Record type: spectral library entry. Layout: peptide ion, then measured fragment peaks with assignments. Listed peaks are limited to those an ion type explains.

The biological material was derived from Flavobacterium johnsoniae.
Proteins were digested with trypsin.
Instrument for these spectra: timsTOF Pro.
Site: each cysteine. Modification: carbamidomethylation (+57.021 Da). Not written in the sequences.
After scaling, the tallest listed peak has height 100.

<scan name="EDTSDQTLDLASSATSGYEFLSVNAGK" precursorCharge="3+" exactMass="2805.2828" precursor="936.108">
<mzs>575.318 835.460 389.217 964.525 777.290 1184.589 1100.476 890.369 676.255 488.283 1127.588 759.275 1189.521 958.953 1258.558 437.165 2544.215 636.316 688.397 1271.625 275.173 1118.484 1121.528 800.377 930.100</mzs>
<intensities>100 91 86 80 47 46 39 34 30 28 27 26 23 18 18 15 14 12 12 12 12 12 11 11 11</intensities>
<label>"y6" "y8" "y4" "y9" "b7" "y11" "b10-H2O" "b8" "b6" "y5" "y10" "b7-H2O" "b11" "y19++" "b12-H2O" "internal SGYE" "y25-H2O" "y12++" "y7" "y12" "y3" "b10" "y22-NH3++" "y16-H2O++" "prec-H2O+++"</label>
</scan>
Certainty: 0.99

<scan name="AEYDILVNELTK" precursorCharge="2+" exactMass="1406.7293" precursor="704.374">
<mzs>604.330 929.570 592.262 816.485 392.180 336.156 479.177 490.294 248.159 361.247 695.372 799.446 1047.502 564.270</mzs>
<intensities>100 99 84 83 56 43 41 40 24 24 23 20 9 3</intensities>
<label>"y5" "y8" "b5" "y7" "internal YDI" "a3" "b4" "y4" "y2" "y3" "prec-H2O++" "y7-NH3" "b9" "a5"</label>
</scan>
Certainty: 0.99

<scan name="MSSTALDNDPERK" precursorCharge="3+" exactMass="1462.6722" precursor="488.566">
<mzs>529.305 986.487 1245.604 873.415 1158.572 856.396 644.334 758.386 1332.623 484.749 1057.514 432.260 570.784 512.277</mzs>
<intensities>100 53 44 41 26 25 23 22 11 11 10 8 5 4</intensities>
<label>"y4" "y8" "y11" "y7" "y10" "y7-NH3" "y5" "y6" "y12" "y8-H2O++" "y9" "y3" "y10-H2O++" "y4-NH3"</label>
</scan>
Certainty: 0.99